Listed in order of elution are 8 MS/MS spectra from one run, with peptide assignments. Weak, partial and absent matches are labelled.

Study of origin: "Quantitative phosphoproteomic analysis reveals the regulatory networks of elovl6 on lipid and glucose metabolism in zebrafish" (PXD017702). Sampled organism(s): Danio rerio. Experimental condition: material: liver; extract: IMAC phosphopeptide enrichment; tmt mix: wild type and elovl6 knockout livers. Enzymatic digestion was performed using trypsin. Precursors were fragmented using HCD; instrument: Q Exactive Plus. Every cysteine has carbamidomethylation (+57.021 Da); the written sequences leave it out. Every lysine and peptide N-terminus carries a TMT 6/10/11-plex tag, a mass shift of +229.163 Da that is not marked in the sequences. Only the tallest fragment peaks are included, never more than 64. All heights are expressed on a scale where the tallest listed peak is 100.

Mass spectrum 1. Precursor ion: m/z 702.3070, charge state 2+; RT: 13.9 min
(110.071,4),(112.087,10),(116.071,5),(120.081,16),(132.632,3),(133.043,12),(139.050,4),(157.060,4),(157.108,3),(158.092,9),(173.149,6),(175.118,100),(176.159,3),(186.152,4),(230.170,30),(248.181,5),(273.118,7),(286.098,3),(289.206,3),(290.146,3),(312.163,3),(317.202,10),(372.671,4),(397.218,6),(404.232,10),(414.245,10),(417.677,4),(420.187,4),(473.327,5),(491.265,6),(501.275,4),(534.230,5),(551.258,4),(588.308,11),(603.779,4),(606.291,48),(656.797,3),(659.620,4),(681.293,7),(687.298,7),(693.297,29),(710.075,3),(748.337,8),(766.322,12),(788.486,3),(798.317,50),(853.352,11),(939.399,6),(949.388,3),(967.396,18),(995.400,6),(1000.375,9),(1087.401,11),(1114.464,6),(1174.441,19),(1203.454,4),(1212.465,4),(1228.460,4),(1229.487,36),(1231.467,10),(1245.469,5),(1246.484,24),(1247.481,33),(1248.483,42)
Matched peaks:
175.118 → y1 +R
290.146 → y2 +D
551.258 → y4 +NF
798.317 → y6 +CS
1000.375 → y8 +SD
1087.401 → y9 +S
317.202 → b1 +S
404.232 → b2 +S
491.265 → b3 +S
606.291 → b4 +D
766.322 → b5 +C
853.352 → b6 +S
967.396 → b7 +N
1114.464 → b8 +F
1229.487 → b9 +D
157.108 → y1-H2O
158.092 → y1-NH3
273.118 → y2-NH3
420.187 → y3-NH3
534.230 → y4-NH3
949.388 → b7-H2O
1212.465 → b9-NH3
289.206 → a1
939.399 → a7
693.297 → p-H2O++
112.087 → immonium R-NH3
120.081 → immonium F
133.043 → immonium C(cam)
230.170 → tag ion
Putative peptide: SSSDCSNFDR (prob. 99%)

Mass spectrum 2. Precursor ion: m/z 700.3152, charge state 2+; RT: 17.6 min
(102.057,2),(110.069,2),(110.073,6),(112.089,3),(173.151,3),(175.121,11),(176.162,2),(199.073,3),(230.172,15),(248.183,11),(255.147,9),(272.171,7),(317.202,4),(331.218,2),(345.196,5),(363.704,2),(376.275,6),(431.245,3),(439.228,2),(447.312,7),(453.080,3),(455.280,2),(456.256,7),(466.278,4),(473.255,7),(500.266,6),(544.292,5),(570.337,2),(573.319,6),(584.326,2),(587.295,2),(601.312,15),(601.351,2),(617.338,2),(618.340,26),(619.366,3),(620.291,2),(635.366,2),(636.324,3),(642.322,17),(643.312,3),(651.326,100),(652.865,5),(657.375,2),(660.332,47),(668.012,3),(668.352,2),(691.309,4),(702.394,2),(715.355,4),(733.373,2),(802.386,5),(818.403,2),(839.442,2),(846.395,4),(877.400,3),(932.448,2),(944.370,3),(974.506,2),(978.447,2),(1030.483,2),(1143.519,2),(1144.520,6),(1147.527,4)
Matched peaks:
175.121 → y1 +R
272.171 → y2 +P
456.256 → y4 +PS
587.295 → y5 +M
802.386 → y7 +TN
317.202 → b1 +S
431.245 → b2 +N
944.370 → b6
255.147 → y2-NH3
439.228 → y4-NH3
500.266 → b3-H3PO4
601.312 → b4-H3PO4
715.355 → b5-H3PO4
846.395 → b6-H3PO4
1030.483 → b8-H3PO4
651.326 → p-H3PO4++
691.309 → p-H2O++
Putative peptide: SNS[Phospho]TNMPSPR (prob. 98%)

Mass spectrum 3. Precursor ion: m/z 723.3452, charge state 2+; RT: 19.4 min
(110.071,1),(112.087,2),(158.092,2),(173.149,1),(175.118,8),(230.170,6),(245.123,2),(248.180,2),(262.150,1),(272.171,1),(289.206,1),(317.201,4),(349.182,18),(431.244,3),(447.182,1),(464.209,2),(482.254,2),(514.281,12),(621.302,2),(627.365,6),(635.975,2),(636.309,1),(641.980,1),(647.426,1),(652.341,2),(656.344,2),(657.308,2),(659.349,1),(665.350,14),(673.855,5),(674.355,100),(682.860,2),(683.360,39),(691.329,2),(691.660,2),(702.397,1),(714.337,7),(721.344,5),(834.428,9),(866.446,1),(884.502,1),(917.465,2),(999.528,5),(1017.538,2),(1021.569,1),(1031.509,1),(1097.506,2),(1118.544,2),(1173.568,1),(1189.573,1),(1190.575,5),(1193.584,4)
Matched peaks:
175.118 → y1 +R
262.150 → y2 +S
349.182 → y3 +S
464.209 → y4 +D
721.344 → y7 +GTV
834.428 → y8 +I
317.201 → b1 +S
431.244 → b2 +N
1097.506 → b8
158.092 → y1-NH3
245.123 → y2-NH3
447.182 → y4-NH3
917.465 → y9-H3PO4
1031.509 → y10-H3PO4
514.281 → b3-H3PO4
627.365 → b4-H3PO4
884.502 → b7-H3PO4
999.528 → b8-H3PO4
289.206 → a1
674.355 → p-H3PO4++
714.337 → p-H2O++
112.087 → immonium R-NH3
230.170 → tag ion
Putative peptide: SNT[Phospho]IGTVDSSR (prob. 99%)

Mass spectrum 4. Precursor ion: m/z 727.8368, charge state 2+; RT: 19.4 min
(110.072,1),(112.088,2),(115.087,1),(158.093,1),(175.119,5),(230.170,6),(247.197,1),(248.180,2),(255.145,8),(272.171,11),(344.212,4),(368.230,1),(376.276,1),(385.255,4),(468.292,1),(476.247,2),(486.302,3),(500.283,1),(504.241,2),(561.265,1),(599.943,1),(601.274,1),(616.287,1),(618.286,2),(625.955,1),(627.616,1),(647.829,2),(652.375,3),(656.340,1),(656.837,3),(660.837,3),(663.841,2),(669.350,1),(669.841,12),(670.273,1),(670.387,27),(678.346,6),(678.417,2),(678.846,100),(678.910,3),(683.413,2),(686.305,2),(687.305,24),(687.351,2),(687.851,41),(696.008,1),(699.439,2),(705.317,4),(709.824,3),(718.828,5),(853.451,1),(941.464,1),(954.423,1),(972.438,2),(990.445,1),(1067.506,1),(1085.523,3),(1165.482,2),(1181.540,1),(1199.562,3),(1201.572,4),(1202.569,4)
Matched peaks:
175.119 → y1 +R
272.171 → y2 +P
385.255 → y3 +L
486.302 → y4 +T
670.387 → y6 +PS
344.212 → b1 +N
504.241 → b2 +C
561.265 → b3 +G
618.286 → b4 +G
158.093 → y1-NH3
255.145 → y2-NH3
368.230 → y3-NH3
468.292 → y4-H2O
652.375 → y6-H2O
853.451 → y9-H3PO4
687.305 → b5-H3PO4
972.438 → b8-H3PO4
1085.523 → b9-H3PO4
1165.482 → b9-H2O
476.247 → a2
678.846 → p-H3PO4++
718.828 → p-H2O++
112.088 → immonium R-NH3
230.170 → tag ion
Putative peptide: NCGGS[Phospho]PSTLPR (prob. 95%)

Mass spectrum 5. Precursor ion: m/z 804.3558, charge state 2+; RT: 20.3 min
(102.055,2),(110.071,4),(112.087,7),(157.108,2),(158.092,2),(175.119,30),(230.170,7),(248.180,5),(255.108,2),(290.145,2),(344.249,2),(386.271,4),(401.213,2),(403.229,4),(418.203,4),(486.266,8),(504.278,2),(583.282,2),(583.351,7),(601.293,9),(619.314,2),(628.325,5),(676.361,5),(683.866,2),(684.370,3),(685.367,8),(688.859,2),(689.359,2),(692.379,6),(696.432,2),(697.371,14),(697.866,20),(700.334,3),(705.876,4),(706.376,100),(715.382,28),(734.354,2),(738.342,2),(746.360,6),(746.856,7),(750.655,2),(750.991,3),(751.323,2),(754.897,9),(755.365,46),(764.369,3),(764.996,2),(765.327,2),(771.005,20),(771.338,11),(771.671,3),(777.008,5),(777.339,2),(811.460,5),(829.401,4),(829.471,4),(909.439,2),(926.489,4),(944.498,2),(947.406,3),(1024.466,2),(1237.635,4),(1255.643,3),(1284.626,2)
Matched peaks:
175.119 → y1 +R
290.145 → y2 +D
403.229 → y3 +L
386.271 → b1 +R
909.439 → b5
1024.466 → b6 +D
157.108 → y1-H2O
158.092 → y1-NH3
486.266 → y4-H3PO4
601.293 → y5-H3PO4
829.401 → y7-H3PO4
583.351 → b3-H3PO4
696.432 → b4-H3PO4
811.460 → b5-H3PO4
926.489 → b6-H3PO4
755.365 → p-H3PO4++
112.087 → immonium R-NH3
230.170 → tag ion
Putative peptide: RNT[Phospho]LDDT[Phospho]LDR (prob. 99%)

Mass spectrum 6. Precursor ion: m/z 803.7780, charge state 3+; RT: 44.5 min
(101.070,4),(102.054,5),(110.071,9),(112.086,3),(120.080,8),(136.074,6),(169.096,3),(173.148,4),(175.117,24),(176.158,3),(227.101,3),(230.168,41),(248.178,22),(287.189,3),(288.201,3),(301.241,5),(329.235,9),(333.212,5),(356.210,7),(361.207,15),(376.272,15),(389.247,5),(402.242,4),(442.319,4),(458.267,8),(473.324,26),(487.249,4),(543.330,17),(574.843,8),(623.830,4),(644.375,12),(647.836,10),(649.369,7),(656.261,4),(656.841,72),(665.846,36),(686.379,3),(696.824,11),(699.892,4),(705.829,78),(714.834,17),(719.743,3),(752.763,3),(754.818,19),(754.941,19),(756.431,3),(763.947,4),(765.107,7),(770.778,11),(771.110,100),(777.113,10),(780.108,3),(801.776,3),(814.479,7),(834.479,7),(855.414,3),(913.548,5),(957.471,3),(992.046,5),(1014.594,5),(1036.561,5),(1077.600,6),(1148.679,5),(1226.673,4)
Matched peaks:
175.117 → y1 +R
402.242 → y3 +VQ
329.235 → b1 +V
442.319 → b2 +L
644.375 → b4 +SD
814.479 → b6 +LG
913.548 → b7 +V
1014.594 → b8 +T
1226.673 → b10 +PD
543.330 → y8-H3PO4++
649.369 → y10-H3PO4++
699.892 → y11-H3PO4++
834.479 → y14-H3PO4++
992.046 → y17-H3PO4++
301.241 → a1
771.110 → p-H3PO4+++
101.070 → immonium Q
112.086 → immonium R-NH3
230.168 → tag ion
Putative peptide: VLSDLGVTPDKLSGS[Phospho]VQR (prob. 60%) / VLSDLGVTPDKLS[Phospho]GSVQR (prob. 40%)

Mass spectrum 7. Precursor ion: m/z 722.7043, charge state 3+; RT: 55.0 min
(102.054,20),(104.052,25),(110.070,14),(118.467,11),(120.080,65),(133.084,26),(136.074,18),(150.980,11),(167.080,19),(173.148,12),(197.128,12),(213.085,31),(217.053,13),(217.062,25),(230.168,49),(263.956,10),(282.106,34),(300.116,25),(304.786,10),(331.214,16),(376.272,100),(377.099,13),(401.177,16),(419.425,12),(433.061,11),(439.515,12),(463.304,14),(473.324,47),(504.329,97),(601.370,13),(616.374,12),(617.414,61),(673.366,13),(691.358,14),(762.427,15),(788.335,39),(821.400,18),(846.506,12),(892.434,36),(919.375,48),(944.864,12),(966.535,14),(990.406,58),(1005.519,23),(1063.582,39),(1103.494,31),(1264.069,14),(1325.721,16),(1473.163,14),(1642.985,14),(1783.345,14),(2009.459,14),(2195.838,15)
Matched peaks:
376.272 → y1 +K
504.329 → y2 +Q
617.414 → y3 +I
966.535 → y6 +DSF
1063.582 → y7 +P
788.335 → b4
919.375 → b5 +M
990.406 → b6 +A
1103.494 → b7 +L
821.400 → b5-H3PO4
892.434 → b6-H3PO4
1005.519 → b7-H3PO4
213.085 → internal PD
282.106 → internal PDS-H2O
300.116 → internal PDS
102.054 → immonium E
104.052 → immonium M
120.080 → immonium F
136.074 → immonium Y
230.168 → tag ion
Putative peptide: YS[Phospho]EVMALPDSFIQK (prob. 99%)

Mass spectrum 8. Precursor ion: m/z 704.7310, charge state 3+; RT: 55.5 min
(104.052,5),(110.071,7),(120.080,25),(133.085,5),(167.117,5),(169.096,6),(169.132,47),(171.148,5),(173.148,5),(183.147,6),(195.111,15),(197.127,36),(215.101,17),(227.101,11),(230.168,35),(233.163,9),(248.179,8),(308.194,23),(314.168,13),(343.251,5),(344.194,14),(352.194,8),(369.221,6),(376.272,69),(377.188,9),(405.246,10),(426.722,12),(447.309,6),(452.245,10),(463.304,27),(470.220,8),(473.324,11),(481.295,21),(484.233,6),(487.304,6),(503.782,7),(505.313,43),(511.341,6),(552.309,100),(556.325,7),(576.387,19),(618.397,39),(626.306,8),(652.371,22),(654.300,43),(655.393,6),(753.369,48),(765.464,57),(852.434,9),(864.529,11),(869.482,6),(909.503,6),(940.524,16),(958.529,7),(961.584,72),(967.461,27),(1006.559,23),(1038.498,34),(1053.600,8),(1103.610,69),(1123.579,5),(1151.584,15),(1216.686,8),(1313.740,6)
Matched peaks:
376.272 → y1 +K
505.313 → y2 +E
618.397 → y3 +L
765.464 → y4 +F
864.529 → y5 +V
961.584 → y6 +P
481.295 → y6++
654.300 → b4
753.369 → b5 +V
852.434 → b6 +V
967.461 → b7 +D
1038.498 → b8 +A
1151.584 → b9 +I
487.304 → y2-H2O
556.325 → b4-H3PO4
655.393 → b5-H3PO4
869.482 → b7-H3PO4
940.524 → b8-H3PO4
1053.600 → b9-H3PO4
626.306 → a4
1123.579 → a9
169.132 → internal PV-CO
197.127 → internal PV
215.101 → internal VD
314.168 → internal VVD
344.194 → internal PVF
120.080 → immonium F
230.168 → tag ion
Putative peptide: SS[Phospho]AVVVDAIPVFLEK (prob. 80%) / S[Phospho]SAVVVDAIPVFLEK (prob. 15%)